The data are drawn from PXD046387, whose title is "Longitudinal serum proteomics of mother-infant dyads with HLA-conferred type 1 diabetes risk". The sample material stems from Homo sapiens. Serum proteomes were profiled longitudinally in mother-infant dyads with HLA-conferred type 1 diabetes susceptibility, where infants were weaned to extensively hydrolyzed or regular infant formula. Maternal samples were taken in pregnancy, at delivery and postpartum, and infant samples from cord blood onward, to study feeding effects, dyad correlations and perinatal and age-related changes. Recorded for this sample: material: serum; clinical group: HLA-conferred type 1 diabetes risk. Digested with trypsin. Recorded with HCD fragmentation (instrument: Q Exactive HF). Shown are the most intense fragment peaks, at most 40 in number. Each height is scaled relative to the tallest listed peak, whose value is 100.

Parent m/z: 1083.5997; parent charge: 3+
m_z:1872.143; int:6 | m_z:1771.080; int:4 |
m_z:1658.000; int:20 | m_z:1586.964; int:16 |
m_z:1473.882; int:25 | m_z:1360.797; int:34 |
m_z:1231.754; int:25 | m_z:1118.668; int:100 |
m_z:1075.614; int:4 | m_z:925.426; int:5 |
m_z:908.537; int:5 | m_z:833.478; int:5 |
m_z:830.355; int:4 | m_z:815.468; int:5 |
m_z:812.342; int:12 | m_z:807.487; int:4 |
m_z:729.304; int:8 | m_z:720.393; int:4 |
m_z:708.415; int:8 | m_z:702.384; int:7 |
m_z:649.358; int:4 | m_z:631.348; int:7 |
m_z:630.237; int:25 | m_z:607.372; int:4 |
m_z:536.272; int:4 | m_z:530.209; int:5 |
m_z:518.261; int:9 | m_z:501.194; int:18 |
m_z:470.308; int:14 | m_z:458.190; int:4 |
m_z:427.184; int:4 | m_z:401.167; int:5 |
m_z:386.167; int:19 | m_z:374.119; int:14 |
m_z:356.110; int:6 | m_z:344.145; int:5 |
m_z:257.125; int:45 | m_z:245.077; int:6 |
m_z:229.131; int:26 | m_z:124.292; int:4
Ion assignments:
470.308,y4
607.372,y5 +H
708.415,y6 +T
807.487,y7 +V
908.537,y8 +T
1118.668,y10 +PL
1231.754,y11 +I
1360.797,y12 +E
1473.882,y13 +L
1586.964,y14 +L
1658.000,y15 +A
1771.080,y16 +I
1872.143,y17 +T
257.125,b3 +(carb)-GGV
386.167,b4 +E
501.194,b5 +D
630.237,b6 +E
729.304,b7 +V
830.355,b8 +T
812.342,b8-H2O
925.426,b9-H2O
229.131,a3
245.077,internal-ED
344.145,internal-VED
356.110,internal-EDE-H2O
374.119,internal-EDE
401.167,internal-GVED
Best candidate: (carb)-GGVEDEVTLSAYITIALLEIPLTVTHPVVR
Estimated confidence: highly likely
Not ruled out: none in contention
PTMs: carbamylation on the N-terminus; Calculated mass: 3247.7704 Da; Intensity explained: 88%; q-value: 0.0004; Observed mass: 3247.777 Da; Residues whose order the peaks leave open: G1-V3, L9-I13, P21-L22, P27-R30